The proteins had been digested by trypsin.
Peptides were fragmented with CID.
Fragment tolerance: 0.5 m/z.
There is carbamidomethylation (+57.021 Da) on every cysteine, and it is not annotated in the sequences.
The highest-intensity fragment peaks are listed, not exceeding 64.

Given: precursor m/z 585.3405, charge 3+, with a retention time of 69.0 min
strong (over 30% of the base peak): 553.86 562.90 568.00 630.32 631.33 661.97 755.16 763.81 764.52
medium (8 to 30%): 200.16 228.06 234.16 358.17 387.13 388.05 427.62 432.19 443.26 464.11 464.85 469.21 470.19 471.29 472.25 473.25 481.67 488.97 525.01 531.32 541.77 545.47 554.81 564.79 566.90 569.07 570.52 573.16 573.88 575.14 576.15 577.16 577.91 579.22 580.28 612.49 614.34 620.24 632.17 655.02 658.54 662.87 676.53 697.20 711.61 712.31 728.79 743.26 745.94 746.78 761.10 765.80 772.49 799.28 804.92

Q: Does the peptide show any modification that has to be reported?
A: None.

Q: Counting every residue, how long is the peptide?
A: Number of residues: 17.

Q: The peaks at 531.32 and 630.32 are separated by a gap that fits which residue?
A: That is a gap of 99.00, so it matches valine (V) (residue mass 99.07).

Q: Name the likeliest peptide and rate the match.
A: NIAGLNPETTLVVVVSK (0.99)

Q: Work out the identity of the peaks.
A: a2 200.16, b2 228.06, y2 234.16, y4 432.19, b5 469.21, y9++ 473.25, y5 531.32, b11-H2O++ 553.86, b11++ 562.90, b12++ or y6-H2O 612.49, y6 630.32, b13++ 661.97, b14++ 711.61, b15++ 761.10, y15++ 763.81

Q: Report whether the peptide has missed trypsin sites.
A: Missed sites: 0.

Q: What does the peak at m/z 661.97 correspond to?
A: The peak at m/z 661.97 is assigned to b13++, which represents the first 13 residues (NIAGLNPETTLVV), charge 2+.

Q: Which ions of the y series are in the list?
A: y2, y4, y5, y6, y9 and y15.

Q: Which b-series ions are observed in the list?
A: b2, b5, b11, b13, b14 and b15.